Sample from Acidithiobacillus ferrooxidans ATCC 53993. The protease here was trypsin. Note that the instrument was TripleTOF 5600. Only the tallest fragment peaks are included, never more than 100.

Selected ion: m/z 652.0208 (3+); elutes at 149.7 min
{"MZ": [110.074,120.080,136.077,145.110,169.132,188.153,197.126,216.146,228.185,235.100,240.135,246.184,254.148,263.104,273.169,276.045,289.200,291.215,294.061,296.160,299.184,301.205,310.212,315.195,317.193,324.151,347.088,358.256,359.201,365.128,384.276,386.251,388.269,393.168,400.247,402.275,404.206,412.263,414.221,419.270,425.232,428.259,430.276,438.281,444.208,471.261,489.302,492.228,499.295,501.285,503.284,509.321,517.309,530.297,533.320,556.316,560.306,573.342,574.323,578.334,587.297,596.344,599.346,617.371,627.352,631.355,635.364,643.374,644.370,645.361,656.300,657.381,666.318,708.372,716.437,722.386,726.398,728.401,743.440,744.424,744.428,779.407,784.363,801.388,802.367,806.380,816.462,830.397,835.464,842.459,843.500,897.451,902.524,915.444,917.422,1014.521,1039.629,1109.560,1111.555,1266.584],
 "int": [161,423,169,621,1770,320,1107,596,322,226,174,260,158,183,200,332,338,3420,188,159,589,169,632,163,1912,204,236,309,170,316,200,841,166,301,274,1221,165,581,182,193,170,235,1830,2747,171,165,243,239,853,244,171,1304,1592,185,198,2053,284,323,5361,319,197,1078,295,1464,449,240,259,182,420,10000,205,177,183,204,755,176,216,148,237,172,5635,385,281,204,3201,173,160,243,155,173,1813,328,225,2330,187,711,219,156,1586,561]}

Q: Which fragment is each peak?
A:
291.215 y1 +K(itraq4)
438.281 y2 +F
509.321 y3 +A
596.344 y4 +S
802.367 y6 +C(mmts)G
915.444 y7 +L
1014.521 y8 +V
1111.555 y9 +P
216.146 b1 +(itraq4)-A
317.193 b2 +T
430.276 b3 +I
517.309 b4 +S
574.323 b5 +G
645.361 b6 +A
744.428 b7 +V
843.500 b8 +V
1039.629 b10 +PV
578.334 y4-H2O
635.364 y5-H2O
784.363 y6-H2O
393.168 y6-NH3(2+)
897.451 y7-H2O
299.184 b2-H2O
412.263 b3-H2O
499.295 b4-H2O
556.316 b5-H2O
627.352 b6-H2O
188.153 a1
289.200 a2
617.371 a6
716.437 a7
169.132 internal VP-CO
197.126 internal VP
310.212 internal PVL
120.080 Imm-F
145.110 tag ion

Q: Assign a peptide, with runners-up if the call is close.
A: (itraq4)-ATISGAVVPVLC(mmts)GSAFK(itraq4)
Posterior probability: 99%

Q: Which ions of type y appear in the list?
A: y1, y2, y3, y4, y6, y7, y8 and y9.

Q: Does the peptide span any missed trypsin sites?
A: Missed sites: 0.